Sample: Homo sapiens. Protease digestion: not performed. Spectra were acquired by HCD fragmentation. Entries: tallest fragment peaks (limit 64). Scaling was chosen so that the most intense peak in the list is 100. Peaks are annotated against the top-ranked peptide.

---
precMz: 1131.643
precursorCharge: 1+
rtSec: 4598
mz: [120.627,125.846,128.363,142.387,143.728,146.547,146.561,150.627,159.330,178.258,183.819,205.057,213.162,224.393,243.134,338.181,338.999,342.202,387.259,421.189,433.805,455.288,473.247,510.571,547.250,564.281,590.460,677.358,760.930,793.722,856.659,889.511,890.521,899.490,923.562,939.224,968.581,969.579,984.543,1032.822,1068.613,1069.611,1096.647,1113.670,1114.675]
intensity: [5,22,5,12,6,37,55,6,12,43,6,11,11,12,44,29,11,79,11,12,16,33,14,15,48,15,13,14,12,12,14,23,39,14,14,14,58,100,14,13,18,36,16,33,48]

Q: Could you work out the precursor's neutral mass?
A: Taking the proton mass 1.00728 off the m/z and then multiplying by 1 gives 1130.636 Da.

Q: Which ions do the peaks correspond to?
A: y2 at 338.181, y4 at 564.281, y5 at 677.358, y7 at 889.511, b2 at 243.134, b3 at 342.202, b4 at 455.288, y4-NH3 at 547.250

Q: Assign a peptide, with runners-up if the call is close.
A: LEVIIPERY (99%)

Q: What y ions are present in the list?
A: y2, y4, y5 and y7.

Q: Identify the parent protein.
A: Ubiquitin-conjugating enzyme E2 T (UBE2T, Q9NPD8), residues 53 to 61.

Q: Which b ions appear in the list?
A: b2, b3 and b4.